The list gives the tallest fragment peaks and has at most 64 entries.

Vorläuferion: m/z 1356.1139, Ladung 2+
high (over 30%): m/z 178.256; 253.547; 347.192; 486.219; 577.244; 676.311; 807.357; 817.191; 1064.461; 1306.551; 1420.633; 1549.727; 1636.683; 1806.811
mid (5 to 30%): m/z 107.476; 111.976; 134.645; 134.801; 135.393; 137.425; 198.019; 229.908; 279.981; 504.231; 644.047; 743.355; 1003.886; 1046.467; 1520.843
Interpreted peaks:
347.192: y3
486.219: b5-18
504.231: b5
577.244: y5
676.311: y6
807.357: y7
1046.467: y20-17^2
1064.461: y9
1420.633: y12
1636.683: y14
1806.811: y16
Best candidate: DSSITVAGSSGLSENEIEQMVN[Deamidated]DAEK (85%)
Modifications: deamidation on N22; Matched intensity: 51%; Cleavages seen: 9 of 25; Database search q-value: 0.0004; Precursor neutral mass: 2710.213 Da; Order not shown by the fragments: D1-T5, V6-S10, G11-L12, S13-E14, N15-I17, E18-Q19, N22-D23, A24-K26

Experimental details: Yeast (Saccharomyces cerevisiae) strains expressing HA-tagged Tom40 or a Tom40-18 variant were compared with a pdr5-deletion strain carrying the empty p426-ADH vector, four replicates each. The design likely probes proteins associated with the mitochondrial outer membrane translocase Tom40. Sample details: organism: Saccharomyces cerevisiae. The proteins had been digested by trypsin. Fragmentation type: HCD.